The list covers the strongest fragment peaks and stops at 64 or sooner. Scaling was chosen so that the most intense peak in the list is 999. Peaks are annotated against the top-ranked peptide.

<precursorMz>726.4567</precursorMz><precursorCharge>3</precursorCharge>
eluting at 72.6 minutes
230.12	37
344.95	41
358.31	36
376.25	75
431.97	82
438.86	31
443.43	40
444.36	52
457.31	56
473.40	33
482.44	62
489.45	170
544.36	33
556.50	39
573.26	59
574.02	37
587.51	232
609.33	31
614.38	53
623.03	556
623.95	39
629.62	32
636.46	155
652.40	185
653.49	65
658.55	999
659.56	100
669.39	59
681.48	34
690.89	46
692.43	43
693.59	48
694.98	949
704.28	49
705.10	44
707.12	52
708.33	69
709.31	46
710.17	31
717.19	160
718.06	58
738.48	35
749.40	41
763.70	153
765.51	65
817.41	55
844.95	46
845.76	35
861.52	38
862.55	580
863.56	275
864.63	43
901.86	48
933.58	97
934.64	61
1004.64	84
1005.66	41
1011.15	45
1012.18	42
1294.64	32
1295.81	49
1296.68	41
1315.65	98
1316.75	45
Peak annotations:
358.31 y1-H2O
376.25 y1
431.97 y5²⁺
438.86 b4²⁺
482.44 b5²⁺
489.45 y2
587.51 b1 or b7²⁺
623.03 b8²⁺
652.40 y3
653.49 y3 isotope
658.55 b9²⁺
707.12 b10²⁺
763.70 b11²⁺
765.51 y4
844.95 b12²⁺
862.55 y5
863.56 y5 isotope
933.58 y6
934.64 y6 isotope
1004.64 y7
1005.66 y7 isotope
1315.65 b9
1316.75 b9 isotope
Proposed sequence: (+229.16)-K(+229.16)TSTSPIAAPLYLK(+229.16), very high
Mass error: +2.0 ppm | Matched intensity: 58% | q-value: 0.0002 | Precursor neutral mass: 2176.348 Da

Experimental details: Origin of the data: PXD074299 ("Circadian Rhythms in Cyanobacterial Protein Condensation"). Sample from Synechococcus elongatus PCC 7942 = FACHB-805. Conditions of this sample: strain: PCC 7942; time: dusk; extract: insoluble pellet fraction. The enzyme used for digestion was trypsin. These are CID spectra acquired on Orbitrap Fusion Lumos. Low-resolution MS/MS; allow 0.5 m/z on fragment masses.